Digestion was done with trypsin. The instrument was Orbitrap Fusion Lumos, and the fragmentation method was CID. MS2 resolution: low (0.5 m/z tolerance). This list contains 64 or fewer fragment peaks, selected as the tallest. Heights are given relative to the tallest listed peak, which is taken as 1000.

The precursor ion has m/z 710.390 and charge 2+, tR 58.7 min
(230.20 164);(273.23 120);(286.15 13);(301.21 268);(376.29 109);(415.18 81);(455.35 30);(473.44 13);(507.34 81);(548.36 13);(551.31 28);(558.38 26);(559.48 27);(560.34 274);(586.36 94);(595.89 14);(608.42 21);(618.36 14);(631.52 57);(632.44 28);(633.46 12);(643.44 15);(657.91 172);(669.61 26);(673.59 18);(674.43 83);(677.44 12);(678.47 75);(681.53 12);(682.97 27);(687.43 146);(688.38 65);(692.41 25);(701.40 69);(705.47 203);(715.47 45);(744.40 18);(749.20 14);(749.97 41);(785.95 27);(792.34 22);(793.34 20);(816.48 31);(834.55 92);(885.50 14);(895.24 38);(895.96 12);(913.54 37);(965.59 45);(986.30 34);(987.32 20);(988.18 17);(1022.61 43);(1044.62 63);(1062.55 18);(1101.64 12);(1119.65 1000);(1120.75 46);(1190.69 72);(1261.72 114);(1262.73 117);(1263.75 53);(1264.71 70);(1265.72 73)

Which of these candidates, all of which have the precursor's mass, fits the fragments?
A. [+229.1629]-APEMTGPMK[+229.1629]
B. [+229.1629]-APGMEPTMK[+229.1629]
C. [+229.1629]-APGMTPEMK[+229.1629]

B
Per candidate, the matched b and y ions number 10 for A, 15 for B and 13 for C.

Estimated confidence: firm, 99%
Peaks accounted for: y1+ at 376.29 | y2+ at 507.34 | y3+ at 608.42 | y4+ at 705.47 | y5+ at 834.55 | y6+ at 965.59 | y7+ at 1022.61 | y8+ at 1119.65 | y8++ at 560.34 | b1+ at 301.21 | b3+ at 455.35 | b4+ at 586.36 | b5+ at 715.47 | b7+ at 913.54 | b8+ at 1044.62 | y5-H2O+ at 816.48 | y8-H2O+ at 1101.64 | y8-H2O++ at 551.31 | a1+ at 273.23 | a4+ at 558.38 | y4-H2O+ or a5+ at 687.43 | parent-H2O++ at 701.40 | y8+ M+1 at 1120.75